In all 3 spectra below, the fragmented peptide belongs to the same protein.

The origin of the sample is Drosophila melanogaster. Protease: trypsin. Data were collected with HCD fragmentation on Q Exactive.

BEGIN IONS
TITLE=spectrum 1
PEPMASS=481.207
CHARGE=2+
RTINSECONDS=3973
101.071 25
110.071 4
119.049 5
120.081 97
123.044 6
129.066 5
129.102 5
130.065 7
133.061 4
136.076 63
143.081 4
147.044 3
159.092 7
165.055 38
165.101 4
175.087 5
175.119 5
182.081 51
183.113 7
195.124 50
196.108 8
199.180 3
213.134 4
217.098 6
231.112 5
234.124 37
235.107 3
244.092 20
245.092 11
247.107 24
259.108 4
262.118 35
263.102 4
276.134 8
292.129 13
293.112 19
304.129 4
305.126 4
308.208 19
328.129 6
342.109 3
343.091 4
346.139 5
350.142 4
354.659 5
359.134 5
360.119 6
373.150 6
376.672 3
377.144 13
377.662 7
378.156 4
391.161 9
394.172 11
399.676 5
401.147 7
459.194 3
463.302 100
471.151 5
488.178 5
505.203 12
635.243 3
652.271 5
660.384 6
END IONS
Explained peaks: 182.08 (y1 +Y), 262.12 (b2 +NF), 377.14 (b3 +D), 505.20 (b4 +Q), 652.27 (b5 +F), 292.13 (y2-H2O), 293.11 (y2-NH3), 245.09 (b2-NH3), 359.13 (b3-H2O), 360.12 (b3-NH3), 488.18 (b4-NH3), 635.24 (b5-NH3), 234.12 (a2), 235.11 (internal FD-CO), 244.09 (internal DQ), 263.10 (internal FD), 276.13 (internal QF), 391.16 (internal FDQ), 101.07 (Imm-Q), 120.08 (Imm-F), 136.08 (Imm-Y)
Sequence: NFDQFQY
Confidence: confident, 98%

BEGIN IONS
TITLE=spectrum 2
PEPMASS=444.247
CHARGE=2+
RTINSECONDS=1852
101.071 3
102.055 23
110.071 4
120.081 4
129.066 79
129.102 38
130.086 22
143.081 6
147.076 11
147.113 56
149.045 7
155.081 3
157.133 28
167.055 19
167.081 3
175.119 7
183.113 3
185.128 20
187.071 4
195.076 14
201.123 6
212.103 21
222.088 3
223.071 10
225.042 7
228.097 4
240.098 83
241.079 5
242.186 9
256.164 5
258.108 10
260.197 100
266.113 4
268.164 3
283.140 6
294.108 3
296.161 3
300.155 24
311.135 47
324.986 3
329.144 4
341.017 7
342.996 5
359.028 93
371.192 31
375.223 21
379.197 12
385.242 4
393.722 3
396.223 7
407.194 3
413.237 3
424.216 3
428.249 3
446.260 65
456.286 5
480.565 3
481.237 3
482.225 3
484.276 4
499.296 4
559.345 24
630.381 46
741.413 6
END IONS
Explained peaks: 147.11 (y1 +K), 260.20 (y2 +I), 375.22 (y3 +D), 446.26 (y4 +A), 559.35 (y5 +I), 630.38 (y6 +A), 258.11 (b2 +EQ), 329.14 (b3 +A), 129.10 (y1-H2O), 130.09 (y1-NH3), 242.19 (y2-H2O), 428.25 (y4-H2O), 741.41 (y7-NH3), 240.10 (b2-H2O), 241.08 (b2-NH3), 311.14 (b3-H2O), 424.22 (b4-H2O), 102.06 (a1), 157.13 (internal AI-CO), 185.13 (internal AI), 187.07 (internal AD), 256.16 (internal AIA), 300.16 (internal IAD), 371.19 (internal AIAD), 413.24 (internal IADI), 101.07 (Imm-Q)
Sequence: EQAIADIK
Confidence: confident, 99%

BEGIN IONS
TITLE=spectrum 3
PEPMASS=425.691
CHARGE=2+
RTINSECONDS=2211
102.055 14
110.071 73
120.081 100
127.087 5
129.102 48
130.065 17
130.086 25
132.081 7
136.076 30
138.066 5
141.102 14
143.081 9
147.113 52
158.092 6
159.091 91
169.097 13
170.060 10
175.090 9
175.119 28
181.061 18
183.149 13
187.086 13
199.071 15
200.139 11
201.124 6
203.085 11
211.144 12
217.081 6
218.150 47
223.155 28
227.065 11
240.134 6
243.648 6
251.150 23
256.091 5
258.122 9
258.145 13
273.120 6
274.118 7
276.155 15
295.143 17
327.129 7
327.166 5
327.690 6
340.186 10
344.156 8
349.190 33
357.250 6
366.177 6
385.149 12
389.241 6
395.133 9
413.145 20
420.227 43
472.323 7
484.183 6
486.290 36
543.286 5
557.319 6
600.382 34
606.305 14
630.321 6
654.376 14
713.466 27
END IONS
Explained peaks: 147.11 (y1 +K), 218.15 (y2 +A), 349.19 (y3 +M), 420.23 (y4 +A), 606.31 (y5 +W), 129.10 (y1-H2O), 130.09 (y1-NH3), 200.14 (y2-H2O), 201.12 (y2-NH3), 295.14 (y5-NH3(2+)), 227.07 (b2-H2O), 413.15 (b3-H2O), 484.18 (b4-H2O), 102.06 (a1), 217.08 (a2), 159.09 (Imm-W)
Sequence: EDWAMAK
Confidence: confident, 99%

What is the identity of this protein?
RNA helicase (Dmel\CG7878, Q7K4L8).

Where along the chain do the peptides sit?
EQAIADIK (569-576), EDWAMAK (636-642), NFDQFQY (697-703).

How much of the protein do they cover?
22 of its 703 residues (3%).